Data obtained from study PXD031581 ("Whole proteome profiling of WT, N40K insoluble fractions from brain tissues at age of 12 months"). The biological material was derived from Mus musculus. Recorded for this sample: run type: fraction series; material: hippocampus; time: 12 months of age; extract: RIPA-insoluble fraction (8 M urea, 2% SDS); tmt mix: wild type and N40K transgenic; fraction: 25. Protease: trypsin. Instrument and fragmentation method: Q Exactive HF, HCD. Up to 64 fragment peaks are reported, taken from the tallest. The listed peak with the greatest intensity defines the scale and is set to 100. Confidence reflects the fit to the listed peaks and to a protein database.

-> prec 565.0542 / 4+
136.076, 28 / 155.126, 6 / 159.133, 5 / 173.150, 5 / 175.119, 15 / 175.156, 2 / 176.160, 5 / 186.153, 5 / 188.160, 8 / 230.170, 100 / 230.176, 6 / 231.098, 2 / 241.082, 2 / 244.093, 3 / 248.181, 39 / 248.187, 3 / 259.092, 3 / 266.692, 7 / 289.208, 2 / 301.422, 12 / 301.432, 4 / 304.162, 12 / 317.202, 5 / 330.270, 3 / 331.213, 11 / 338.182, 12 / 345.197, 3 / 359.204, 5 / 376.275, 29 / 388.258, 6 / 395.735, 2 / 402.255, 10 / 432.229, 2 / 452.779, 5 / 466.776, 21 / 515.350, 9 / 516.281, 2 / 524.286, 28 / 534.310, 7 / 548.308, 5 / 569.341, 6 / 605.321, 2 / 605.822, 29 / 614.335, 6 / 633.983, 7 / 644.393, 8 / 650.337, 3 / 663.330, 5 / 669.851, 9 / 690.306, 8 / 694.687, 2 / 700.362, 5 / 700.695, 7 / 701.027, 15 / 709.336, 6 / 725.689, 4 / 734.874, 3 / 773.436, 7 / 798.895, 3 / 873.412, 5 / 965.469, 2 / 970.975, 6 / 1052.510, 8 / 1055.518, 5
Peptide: (tmt)-SK(tmt)EEYDQEEERK(tmt) - 99%
Mods: a TMT 6/10/11-plex tag on the N-terminus, a TMT 6/10/11-plex tag on K2 and a TMT 6/10/11-plex tag on K12
Formula: C88[13C]12H160N21[15N]3O34
Matched intensity: 53%
Cleavages seen: 10 of 11
Source protein: Cilia- and flagella-associated protein 36 (Cfap36, Q8C6E0)
Organism: Mus musculus
Neutral mass: 2256.188 Da
Order taken from the database: K2-E3
Identified fragments:
ion	m/z
Y immonium	136.076
whole tag	230.170
y2(2+)	266.692
a1	289.208
b1	317.202
y3(2+)	331.213
y1	376.275
y4(2+)	395.735
b3(2+)	402.255
b4(2+)	466.776
y2-NH3	515.350
y6(2+)	524.286
b5(2+)	548.308
b6(2+)	605.822
y3-NH3	644.393
y8(2+)	663.330
b7(2+)	669.851
y4-NH3	773.436
b9(2+)	798.895